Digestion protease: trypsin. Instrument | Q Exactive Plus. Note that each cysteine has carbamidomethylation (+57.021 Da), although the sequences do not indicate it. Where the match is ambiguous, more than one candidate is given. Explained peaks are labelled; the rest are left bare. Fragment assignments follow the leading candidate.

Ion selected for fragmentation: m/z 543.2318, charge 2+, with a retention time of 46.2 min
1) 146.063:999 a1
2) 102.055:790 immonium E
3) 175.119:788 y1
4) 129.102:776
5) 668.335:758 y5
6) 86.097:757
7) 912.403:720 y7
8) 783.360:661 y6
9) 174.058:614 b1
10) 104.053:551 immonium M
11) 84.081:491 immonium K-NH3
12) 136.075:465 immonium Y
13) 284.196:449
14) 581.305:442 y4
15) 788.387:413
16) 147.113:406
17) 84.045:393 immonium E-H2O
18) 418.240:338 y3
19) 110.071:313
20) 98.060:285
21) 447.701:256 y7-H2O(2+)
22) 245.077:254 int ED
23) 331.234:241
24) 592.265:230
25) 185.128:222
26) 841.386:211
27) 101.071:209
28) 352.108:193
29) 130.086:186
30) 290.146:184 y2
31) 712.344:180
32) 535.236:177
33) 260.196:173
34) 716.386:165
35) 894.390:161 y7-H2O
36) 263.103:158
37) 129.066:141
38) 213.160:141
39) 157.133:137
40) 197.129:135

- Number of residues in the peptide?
  Residues: 8.

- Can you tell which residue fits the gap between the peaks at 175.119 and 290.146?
  They sit 115.027 apart, and that matches aspartate (D) (residue mass 115.027).

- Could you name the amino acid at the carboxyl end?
  Arginine, written R.

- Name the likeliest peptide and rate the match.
  * [Acetyl]-MEDSYKDR (99%)